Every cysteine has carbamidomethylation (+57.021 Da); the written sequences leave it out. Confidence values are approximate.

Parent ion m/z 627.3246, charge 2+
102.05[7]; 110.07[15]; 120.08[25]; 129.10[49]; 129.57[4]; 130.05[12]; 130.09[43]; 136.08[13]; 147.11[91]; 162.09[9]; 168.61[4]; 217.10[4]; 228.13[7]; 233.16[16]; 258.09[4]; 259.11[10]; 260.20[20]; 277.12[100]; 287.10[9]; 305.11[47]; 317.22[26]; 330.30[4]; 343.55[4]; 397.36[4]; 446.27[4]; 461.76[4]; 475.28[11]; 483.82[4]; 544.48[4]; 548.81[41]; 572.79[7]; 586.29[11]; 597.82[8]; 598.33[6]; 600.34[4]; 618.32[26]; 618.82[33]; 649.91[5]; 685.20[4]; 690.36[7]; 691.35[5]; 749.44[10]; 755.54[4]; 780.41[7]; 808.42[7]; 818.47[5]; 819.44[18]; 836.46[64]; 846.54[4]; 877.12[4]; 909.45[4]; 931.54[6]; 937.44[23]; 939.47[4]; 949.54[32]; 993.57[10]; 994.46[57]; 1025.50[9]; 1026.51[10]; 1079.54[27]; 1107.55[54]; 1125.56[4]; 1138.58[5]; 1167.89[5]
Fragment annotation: 147.11 = y1 | 260.20 = y2 | 317.22 = y3 | 749.44 = y6 | 836.46 = y7 | 949.54 = y8 | 475.28 = y8^2 | 548.81 = y9^2 | 305.11 = b2 | 937.44 = b7 | 994.46 = b8 | 1107.55 = b9 | 129.10 = y1-18 | 130.09 = y1-17 | 819.44 = y7-17 | 931.54 = y8-18 | 287.10 = b2-18 | 130.05 = a1 | 277.12 = a2 | 1079.54 = a9 | 618.32 = precursor-18^2 | 618.82 = precursor-17^2 | 102.05 = immonium E | 120.08 = immonium F
Assignment: (+42.01)-DFISRFEGLK
Conf.: probable, 90%
Modified residues: acetylation on the N-terminus
Formula: C58H88N14O17
Precursor mass error: -8.4 ppm
Intensity explained: 77%

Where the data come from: Material from Homo sapiens was analysed. The protein sample was treated with trypsin for digestion. Precursors were fragmented using HCD.